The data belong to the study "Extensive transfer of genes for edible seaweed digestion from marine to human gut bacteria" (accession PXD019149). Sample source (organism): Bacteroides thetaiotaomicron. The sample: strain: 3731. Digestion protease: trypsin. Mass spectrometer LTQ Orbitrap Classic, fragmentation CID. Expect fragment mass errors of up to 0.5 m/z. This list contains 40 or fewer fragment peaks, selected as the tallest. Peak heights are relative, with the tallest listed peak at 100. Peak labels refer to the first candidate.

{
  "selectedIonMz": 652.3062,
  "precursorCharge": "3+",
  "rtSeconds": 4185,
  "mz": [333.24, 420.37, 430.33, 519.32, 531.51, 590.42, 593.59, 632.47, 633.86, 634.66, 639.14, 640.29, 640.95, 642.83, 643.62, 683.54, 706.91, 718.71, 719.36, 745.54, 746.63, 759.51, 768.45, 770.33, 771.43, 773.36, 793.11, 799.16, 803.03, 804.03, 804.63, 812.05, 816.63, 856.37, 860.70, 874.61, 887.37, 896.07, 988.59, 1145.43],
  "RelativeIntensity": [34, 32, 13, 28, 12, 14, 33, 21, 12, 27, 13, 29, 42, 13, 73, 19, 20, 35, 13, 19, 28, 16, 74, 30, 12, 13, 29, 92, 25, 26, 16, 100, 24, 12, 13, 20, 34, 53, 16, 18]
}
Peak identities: 333.24 (y3), 420.37 (y4), 519.32 (y5), 590.42 (y6), 593.59 (y11^2+), 642.83 (y12^2+), 706.91 (y13^2+), 770.33 (b7), 1145.43 (b10), 683.54 (b12^2+), 718.71 (b13^2+), 768.45 (b14^2+), 812.05 (b15^2+), 633.86 (y12-H2O^2+), 759.51 (b14-H2O^2+), 803.03 (b15-H2O^2+), 896.07 (b17-H2O^2+), 771.43 (b7 13C)
Peptide call: EGDLQQVMEDYGAVSSVK (0.90)
Mods: none | Calculated monoisotopic mass: 1953.8990 Da | Precursor mass error: -1.1 ppm | Share of listed intensity explained: 49% | Species: Bacteroides thetaiotaomicron | Neutral mass: 1953.897 Da | Stretches of unproven order: E1-Q5, M8-D10, Y11-G12, S16-K18